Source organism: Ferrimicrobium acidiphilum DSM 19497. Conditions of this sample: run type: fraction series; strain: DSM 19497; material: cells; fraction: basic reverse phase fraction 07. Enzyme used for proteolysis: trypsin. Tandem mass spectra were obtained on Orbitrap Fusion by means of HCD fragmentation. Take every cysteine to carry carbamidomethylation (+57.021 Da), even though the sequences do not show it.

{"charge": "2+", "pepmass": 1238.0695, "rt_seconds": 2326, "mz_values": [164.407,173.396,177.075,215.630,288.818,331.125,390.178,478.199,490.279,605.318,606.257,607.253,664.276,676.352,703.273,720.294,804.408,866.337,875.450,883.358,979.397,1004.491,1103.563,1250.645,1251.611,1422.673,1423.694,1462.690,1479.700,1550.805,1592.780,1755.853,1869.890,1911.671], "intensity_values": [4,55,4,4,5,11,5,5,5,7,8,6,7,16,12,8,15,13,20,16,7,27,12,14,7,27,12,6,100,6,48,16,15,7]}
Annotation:
| m/z | ion |
|---|---|
| 605.318 | y5 |
| 676.352 | y6 +A |
| 804.408 | y7 +Q |
| 875.450 | y8 +A |
| 1004.491 | y9 +E |
| 1103.563 | y10 +V |
| 1250.645 | y11 +F |
| 1422.673 | y13 +GD |
| 1479.700 | y14 +G |
| 1592.780 | y15 +I |
| 1755.853 | y16 +Y |
| 1869.890 | y17 +N |
| 331.125 | b3 +SDQ |
| 478.199 | b4 +F |
| 606.257 | b5 +Q |
| 720.294 | b6 +N |
| 883.358 | b7 +Y |
| 1462.690 | y14-NH3 |
| 703.273 | b6-NH3 |
| 866.337 | b7-NH3 |
| 390.178 | FQN internal |
Putative peptide: SDQFQNYIGGDFVEAQADETLK
Confidence in the match: 99%
Other candidates: none
PTMs: none
Molecular formula: C108H159N27O40
Calculated mass: 2474.1238 Da
Explained intensity: 76%
Bond coverage: 14 of 21
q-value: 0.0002
Protein's organism: Ferrimicrobium acidiphilum
Observed mass: 2474.124 Da
Order not shown by the fragments: S1-Q3, G10-D11, D18-K22